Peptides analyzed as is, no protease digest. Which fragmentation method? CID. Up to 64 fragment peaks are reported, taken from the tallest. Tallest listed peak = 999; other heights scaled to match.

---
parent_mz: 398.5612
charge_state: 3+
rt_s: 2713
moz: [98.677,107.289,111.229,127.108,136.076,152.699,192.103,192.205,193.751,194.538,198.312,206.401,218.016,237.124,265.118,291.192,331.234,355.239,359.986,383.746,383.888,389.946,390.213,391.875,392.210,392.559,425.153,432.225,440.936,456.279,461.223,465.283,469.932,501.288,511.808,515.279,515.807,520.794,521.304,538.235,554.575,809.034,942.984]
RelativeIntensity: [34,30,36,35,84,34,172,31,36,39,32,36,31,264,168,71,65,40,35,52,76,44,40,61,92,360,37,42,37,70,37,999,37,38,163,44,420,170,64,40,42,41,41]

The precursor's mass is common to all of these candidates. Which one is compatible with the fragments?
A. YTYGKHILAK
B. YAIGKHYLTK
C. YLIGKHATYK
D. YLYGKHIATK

A - YTYGKHILAK. Per candidate, the matched b and y ions number 8 for A, 1 for B, 1 for C and 1 for D.

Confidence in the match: very strong
Identified fragments: 465.28 = y8++ | 515.81 = y9++ | 392.56 = precursor-H2O+++ | 237.12 = a2 | 265.12 = b2 | 136.08 = imm Y | 291.19 = y5++ | 331.23 = y3 | 383.75 = y7++ | 515.28 = b9-H2O++ | 432.23 = b7++ | 355.24 = y6++